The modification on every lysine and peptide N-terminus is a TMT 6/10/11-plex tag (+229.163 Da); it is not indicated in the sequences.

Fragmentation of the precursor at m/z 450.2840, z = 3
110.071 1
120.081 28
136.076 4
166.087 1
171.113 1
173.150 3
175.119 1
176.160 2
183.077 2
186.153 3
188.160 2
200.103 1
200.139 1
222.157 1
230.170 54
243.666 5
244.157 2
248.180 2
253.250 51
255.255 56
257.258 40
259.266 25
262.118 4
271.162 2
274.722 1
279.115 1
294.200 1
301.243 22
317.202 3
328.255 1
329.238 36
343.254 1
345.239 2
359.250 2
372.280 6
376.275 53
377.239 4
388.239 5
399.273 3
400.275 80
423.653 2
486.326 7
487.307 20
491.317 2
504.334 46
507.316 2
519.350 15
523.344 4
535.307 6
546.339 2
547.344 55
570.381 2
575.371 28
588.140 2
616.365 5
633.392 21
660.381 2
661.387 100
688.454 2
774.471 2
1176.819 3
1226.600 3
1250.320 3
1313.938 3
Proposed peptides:
1. VAFNIAQK | 99%
Bonds covered: 7 of 7 | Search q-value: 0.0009 | Protein match: 3-isopropylmalate dehydrogenase (KIW84_058357, A0A9D5AM99) | Neutral mass: 1347.830 Da | Residues the ladder does not order: none
Annotated peaks:
mz,ion
120.08,imm F
200.10,int. AQ
230.17,intact tag
244.16,y(2)-NH3²⁺
262.12,int. FN
301.24,a(1)
329.24,b(1)
359.25,y(1)-NH3
372.28,a(2)
376.28,y(1)
400.28,b(2)
486.33,y(2)-H2O
487.31,y(2)-NH3
504.33,y(2)
519.35,a(3)
547.34,b(3)
575.37,y(3)
633.39,a(4)
661.39,b(4)
688.45,y(4)
774.47,b(5)

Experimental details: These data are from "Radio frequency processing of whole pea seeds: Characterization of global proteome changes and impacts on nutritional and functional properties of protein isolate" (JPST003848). organism=Lathyrus oleraceus subsp. oleraceus. Sample details: material: seed protein isolate. Protease used: trypsin. Run on Q Exactive.